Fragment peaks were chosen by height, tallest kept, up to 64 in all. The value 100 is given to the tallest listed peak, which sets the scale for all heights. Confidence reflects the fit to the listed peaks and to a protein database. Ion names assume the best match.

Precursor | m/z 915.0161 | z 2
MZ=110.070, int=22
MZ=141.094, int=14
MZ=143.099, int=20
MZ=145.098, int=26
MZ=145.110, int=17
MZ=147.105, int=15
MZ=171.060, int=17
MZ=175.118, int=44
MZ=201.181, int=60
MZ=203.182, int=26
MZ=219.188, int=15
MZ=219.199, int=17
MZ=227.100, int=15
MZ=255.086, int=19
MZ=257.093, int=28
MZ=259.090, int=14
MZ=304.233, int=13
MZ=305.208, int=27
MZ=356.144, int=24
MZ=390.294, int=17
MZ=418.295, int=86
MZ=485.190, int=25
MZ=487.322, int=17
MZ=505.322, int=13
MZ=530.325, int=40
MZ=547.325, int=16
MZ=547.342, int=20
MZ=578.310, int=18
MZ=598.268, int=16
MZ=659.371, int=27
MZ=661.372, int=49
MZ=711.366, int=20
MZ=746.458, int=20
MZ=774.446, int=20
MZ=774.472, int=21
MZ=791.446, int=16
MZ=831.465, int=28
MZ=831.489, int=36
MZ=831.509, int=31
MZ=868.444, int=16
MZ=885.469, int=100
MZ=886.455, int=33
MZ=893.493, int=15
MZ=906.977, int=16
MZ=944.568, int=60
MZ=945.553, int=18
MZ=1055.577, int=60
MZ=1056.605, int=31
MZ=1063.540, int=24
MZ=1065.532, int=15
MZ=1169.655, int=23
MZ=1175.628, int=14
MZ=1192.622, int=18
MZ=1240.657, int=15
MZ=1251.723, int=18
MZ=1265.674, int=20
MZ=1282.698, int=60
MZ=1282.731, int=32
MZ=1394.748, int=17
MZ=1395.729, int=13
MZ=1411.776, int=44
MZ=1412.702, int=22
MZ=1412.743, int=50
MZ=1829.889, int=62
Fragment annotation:
y1: 175.118
internal-PEE: 356.144
b1: 418.295
internal-PEEE: 485.190
y4: 530.325
b2: 547.342
internal-PEEEL: 598.268
y5: 659.371
b3: 661.372
b4: 774.472
b5: 831.489
y7-NH3: 868.444
y7: 885.469
b6: 944.568
y9: 1055.577
y11-NH3: 1265.674
y11: 1282.698
ID: [iTRAQ8plex]-LENLGIPEEELLR (high, 99%)
Modified residues: an iTRAQ 8-plex tag on the N-terminus; Share of listed intensity explained: 40%; Backbone bonds with an ion: 9 of 12; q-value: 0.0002; Protein match: Protein Dr1 (Dr1, Q91WV0); Protein's organism: Mus musculus; Precursor neutral mass: 1828.018 Da; Order not shown by the fragments: P7-E8, E10-L12

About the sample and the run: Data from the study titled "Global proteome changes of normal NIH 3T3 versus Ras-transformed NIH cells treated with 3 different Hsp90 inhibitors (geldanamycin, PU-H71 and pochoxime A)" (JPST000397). The material is from Mus musculus. Experimental condition: material: cultured fibroblast cells; time: 24 h treatment; medium: DMEM with 10% fetal bovine serum; mixed in run: normal NIH-3T3 and Ras-transformed NIH-3T3 cells treated with vehicle (DMSO), geldanamycin, PU-H71 or pochoxime A. The digest was prepared with trypsin. The spectra were recorded on TripleTOF 5600.